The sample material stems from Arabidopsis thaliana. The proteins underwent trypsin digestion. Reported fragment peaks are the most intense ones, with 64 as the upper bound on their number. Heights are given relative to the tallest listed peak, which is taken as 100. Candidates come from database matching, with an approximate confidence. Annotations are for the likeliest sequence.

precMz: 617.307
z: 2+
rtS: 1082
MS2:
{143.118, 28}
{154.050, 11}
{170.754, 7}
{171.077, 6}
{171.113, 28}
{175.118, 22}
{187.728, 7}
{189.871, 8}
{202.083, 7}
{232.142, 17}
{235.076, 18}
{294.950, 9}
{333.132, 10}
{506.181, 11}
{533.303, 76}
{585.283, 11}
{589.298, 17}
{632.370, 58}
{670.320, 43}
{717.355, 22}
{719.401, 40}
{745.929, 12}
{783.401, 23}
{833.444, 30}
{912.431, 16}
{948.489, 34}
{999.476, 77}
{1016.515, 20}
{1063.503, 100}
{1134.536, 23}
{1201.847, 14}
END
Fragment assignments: 175.118 (y1), 533.303 (y5), 632.370 (y6), 719.401 (y7), 833.444 (y8), 1063.503 (y10), 1134.536 (y11), 171.113 (b2), 143.118 (a2), 202.083 (NS internal)
Candidate: VADDNSVSVTAR 0.99
PTMs: none; Calculated monoisotopic mass: 1232.5997 Da; Intensity explained: 51%